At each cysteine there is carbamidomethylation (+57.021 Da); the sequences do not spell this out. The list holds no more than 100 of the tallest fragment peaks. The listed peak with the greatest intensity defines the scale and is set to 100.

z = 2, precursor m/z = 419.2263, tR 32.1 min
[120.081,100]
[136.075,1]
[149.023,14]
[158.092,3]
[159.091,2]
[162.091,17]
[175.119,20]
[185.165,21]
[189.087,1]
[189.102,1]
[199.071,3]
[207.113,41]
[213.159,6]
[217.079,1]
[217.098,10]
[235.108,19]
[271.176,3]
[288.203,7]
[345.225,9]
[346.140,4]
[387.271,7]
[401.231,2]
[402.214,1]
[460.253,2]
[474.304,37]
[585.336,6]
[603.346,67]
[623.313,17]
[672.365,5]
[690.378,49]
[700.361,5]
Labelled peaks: y1 +R (175.119); y2 +L (288.203); y3 +V (387.271); y4 +S (474.304); y5 +E (603.346); y6 +S (690.378); b2 +FS (235.108); y1-NH3 (158.092); y2-NH3 (271.176); y5-H2O (585.336); y6-H2O (672.365); b2-H2O (217.098); b3-H2O (346.140); a2 (207.113); int. VL-CO (185.165); int. VL (213.159); immonium F (120.081)
Likeliest peptide: FSESVLR
Estimated confidence: confident
Other possibilities: nothing close
Calculated monoisotopic mass: 836.4392 Da
Precursor error: -1.4 ppm
Explained intensity: 84%
Cleavages seen: 6 of 6
Source protein: Chromobox protein homolog 6 (CBX6, O95503)
Protein's organism: Homo sapiens
Order not fixed by the main ion series: none

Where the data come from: The sample material stems from Homo sapiens. The proteins had been digested by trypsin. Fragmentation | HCD.